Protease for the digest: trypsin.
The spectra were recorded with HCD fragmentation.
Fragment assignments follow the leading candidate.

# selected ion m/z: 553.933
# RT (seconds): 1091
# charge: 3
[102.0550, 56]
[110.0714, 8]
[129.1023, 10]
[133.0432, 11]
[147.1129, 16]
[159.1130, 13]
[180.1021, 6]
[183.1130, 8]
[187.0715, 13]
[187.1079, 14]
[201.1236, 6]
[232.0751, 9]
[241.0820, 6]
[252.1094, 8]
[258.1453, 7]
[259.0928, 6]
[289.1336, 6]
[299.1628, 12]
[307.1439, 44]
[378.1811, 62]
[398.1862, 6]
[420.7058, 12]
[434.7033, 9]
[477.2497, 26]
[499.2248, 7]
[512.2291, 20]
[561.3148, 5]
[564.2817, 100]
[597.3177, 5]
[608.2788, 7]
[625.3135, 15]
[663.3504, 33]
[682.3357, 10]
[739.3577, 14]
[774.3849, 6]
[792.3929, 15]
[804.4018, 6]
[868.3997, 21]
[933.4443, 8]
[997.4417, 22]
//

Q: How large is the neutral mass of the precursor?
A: The value is 1658.777 Da, the product of (m/z − 1.00728) and 3.

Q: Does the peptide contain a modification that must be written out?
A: Yes, record oxidation on M2 and carbamidomethylation on C14.

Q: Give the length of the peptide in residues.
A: It has 15 residues.

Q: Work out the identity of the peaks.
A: 102.0550 (immonium E), 110.0714 (immonium H), 129.1023 (y1-H2O), 133.0432 (immonium C(cam)), 147.1129 (y1), 159.1130 (VS-CO internal), 187.0715 (GE internal), 187.1079 (VS internal), 232.0751 (AC(cam) internal), 241.0820 (EE-H2O internal), 252.1094 (HN internal), 258.1453 (SVA internal), 259.0928 (EE internal), 289.1336 (y2-H2O), 307.1439 (y2), 378.1811 (y3), 398.1862 (b3), 434.7033 (b8^2), 477.2497 (y4), 499.2248 (b9^2), 512.2291 (b4), 561.3148 (b5-CH4SO), 564.2817 (y5), 597.3177 (a5), 625.3135 (b5), 663.3504 (y6), 682.3357 (b6), 739.3577 (b7), 774.3849 (y7-H2O), 792.3929 (y7), 804.4018 (b8-CH4SO), 868.3997 (b8), 933.4443 (b9-CH4SO), 997.4417 (b9)

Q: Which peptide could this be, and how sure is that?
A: LM(ox)HNLGGEEVSVAC(cam)K, 85%; LMH(ox)NLGGEEVSVAC(cam)K, 10%
Too few site-determining ions to place the modification firmly.

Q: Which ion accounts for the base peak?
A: The peak at m/z 564.2817 belongs to y5, i.e. the last 5 residues (SVACK), charge 1+.

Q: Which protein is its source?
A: Alpha-2-HS-glycoprotein (Ahsg, P29699), residues 234 to 248.